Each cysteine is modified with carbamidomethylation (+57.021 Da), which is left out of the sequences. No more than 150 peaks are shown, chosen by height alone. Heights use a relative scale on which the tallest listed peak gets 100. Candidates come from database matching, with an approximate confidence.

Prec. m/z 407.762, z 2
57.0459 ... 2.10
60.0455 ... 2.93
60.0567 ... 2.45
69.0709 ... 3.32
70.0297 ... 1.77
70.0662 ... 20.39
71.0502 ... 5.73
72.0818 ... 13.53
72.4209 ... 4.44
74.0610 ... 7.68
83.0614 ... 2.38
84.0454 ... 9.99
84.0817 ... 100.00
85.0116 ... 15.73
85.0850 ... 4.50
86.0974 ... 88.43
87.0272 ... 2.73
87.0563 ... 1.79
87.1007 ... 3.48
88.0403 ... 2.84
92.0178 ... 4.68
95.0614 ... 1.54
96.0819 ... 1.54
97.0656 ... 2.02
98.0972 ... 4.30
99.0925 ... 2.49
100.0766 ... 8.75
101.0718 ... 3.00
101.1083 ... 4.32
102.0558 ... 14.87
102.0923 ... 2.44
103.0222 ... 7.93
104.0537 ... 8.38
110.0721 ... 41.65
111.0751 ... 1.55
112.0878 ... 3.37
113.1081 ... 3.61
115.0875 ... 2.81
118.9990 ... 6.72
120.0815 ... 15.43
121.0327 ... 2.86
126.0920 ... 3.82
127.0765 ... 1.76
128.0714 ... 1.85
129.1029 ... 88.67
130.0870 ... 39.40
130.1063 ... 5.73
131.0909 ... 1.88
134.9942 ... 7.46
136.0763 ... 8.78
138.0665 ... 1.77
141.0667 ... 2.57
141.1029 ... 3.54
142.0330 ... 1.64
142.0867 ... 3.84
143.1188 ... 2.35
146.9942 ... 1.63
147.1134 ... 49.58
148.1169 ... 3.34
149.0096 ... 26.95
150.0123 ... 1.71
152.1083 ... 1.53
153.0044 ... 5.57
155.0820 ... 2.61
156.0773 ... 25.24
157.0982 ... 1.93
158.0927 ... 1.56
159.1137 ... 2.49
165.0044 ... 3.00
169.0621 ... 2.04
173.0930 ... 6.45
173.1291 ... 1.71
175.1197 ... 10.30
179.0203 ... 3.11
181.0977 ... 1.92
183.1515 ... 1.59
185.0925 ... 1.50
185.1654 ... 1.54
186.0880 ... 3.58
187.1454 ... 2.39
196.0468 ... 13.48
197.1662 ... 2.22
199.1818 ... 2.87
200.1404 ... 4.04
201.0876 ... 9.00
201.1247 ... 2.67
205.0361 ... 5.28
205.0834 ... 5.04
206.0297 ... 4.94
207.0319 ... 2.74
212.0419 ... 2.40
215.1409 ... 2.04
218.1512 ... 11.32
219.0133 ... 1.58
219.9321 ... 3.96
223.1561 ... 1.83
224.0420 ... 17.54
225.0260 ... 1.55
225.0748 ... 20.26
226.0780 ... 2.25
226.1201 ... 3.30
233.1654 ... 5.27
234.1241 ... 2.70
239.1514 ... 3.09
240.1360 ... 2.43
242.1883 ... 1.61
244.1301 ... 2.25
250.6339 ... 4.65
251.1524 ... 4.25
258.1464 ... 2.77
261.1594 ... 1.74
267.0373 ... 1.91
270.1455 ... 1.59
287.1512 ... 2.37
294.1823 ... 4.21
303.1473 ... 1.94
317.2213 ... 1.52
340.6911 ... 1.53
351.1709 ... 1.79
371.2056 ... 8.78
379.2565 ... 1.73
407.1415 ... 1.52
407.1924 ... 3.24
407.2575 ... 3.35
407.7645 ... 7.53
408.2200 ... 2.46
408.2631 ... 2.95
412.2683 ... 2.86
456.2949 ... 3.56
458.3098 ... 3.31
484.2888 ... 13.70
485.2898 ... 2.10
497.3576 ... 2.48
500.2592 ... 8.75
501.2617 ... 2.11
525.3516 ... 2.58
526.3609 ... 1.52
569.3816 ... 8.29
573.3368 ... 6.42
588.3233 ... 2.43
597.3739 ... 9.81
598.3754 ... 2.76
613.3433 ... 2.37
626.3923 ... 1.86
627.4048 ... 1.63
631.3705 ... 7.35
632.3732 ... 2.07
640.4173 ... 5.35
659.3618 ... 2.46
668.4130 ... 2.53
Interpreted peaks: 147.1134 is y1 +K, 218.1512 is y2 +A, 371.2056 is b3 +VRD, 484.2888 is b4 +I, 597.3739 is b5 +I, 668.4130 is b6 +A, 129.1029 is y1-18, 130.0870 is y1-17, 200.1404 is y2-18, 201.1247 is y2-17, 239.1514 is b2-17, 456.2949 is a4, 569.3816 is a5, 640.4173 is a6, 407.7645 is prec^2, 72.0818 is imm. V, 84.0817 is imm. K-17, 86.0974 is imm. L/I, 88.0403 is imm. D, 101.1083 is imm. K, 112.0878 is imm. R-17, 85.0850 is imm. K-17 13C, 87.1007 is imm. L/I 13C, 130.1063 is y1-18 13C, 131.0909 is y1-17 13C, 148.1169 is y1 13C, 408.2631 is prec^2 13C, 485.2898 is b4 13C, 598.3754 is b5 13C
Interpretation: VRDIIAK
How sure: 85%
Formula: C36H67N11O10
Bonds covered: 4 of 6
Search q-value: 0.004
Stretches of unproven order: V1-D3

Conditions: The study covers Candidatus Kuenenia stuttgartensis and Candidatus Brocadia sapporoensis. Recorded for this sample: material: enrichment culture biomass. Protein digestion was performed with trypsin. Fragmentation was carried out by HCD, with Q Exactive as the instrument.